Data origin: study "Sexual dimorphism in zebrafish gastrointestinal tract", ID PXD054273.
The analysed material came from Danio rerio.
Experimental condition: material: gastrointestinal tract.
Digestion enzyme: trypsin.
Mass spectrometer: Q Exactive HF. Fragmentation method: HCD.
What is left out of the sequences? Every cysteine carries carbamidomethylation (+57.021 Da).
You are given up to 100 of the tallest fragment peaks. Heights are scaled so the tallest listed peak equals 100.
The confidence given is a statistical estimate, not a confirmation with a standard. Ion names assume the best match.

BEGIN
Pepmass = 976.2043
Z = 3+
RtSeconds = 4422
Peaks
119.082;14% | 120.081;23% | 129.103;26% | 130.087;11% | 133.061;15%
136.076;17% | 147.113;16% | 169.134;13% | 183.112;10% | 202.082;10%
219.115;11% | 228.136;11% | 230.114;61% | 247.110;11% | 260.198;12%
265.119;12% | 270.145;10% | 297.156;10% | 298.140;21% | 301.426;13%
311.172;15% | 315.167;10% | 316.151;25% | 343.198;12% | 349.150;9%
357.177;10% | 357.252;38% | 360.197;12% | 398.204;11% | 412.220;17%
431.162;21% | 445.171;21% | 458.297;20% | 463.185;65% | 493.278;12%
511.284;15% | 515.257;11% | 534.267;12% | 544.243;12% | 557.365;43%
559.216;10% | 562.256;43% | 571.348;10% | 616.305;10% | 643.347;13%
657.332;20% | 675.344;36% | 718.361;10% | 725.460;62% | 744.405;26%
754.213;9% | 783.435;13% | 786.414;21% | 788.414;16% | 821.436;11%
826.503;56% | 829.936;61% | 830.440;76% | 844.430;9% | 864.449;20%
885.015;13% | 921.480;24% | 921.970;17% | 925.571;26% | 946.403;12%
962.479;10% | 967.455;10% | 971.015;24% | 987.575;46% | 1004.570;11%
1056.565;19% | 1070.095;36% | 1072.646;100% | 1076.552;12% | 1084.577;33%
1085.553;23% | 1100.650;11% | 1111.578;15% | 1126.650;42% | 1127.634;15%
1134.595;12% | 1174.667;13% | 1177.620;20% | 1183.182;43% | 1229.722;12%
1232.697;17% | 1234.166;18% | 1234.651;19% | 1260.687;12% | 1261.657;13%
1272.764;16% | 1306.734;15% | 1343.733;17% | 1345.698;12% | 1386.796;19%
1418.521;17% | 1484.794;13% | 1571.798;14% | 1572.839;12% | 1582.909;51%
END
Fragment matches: 147.113: y1 +K; 260.198: y2 +I; 357.252: y3 +P; 458.297: y4 +T; 557.365: y5 +V; 725.460: y7 +PA; 826.503: y8 +T; 925.571: y9 +V; 1072.646: y10 +F; 1272.764: y12 +SI; 1386.796: y13 +N; 1582.909: y15 +PV; 1070.095: y20^2; 1126.650: y21^2 +L; 1183.182: y22^2 +L; 1232.697: y23^2 +V; 316.151: b3 +DSI; 463.185: b4 +M[+15.9949]; 562.256: b5 +V; 675.344: b6 +L; 788.414: b7 +L; 129.103: y1-18; 130.087: y1-17; 1174.667: y22-17^2; 298.140: b3-18; 445.171: b4-18; 544.243: b5-18; 657.332: b6-18; 202.082: internal NS; 219.115: internal M[+15.9949]V-28; 247.110: internal M[+15.9949]V; 270.145: internal TPA; 297.156: internal NSI-18; 311.172: internal PVN; 315.167: internal NSI; 357.177: internal LDQ; 360.197: internal IM[+15.9949]V; 398.204: internal PVNS; 120.081: imm(F)
Possible identities:
  DSIM[+15.9949]VLLDQQGKPVNSIFVTPAVTPIK - 99%
Formula: C132H220N32O40S | Theoretical neutral mass: 2925.5885 Da | Mass error: +0.9 ppm | Intensity explained: 49% | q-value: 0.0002 | Source protein: Acid sphingomyelinase-like phosphodiesterase (smpdl3a, A0A8M2BHJ3) | Organism: Danio rerio | Neutral mass: 2925.591 Da | Order taken from the database: D1-I3, D8-K12, P13-V14, S16-I17, P21-A22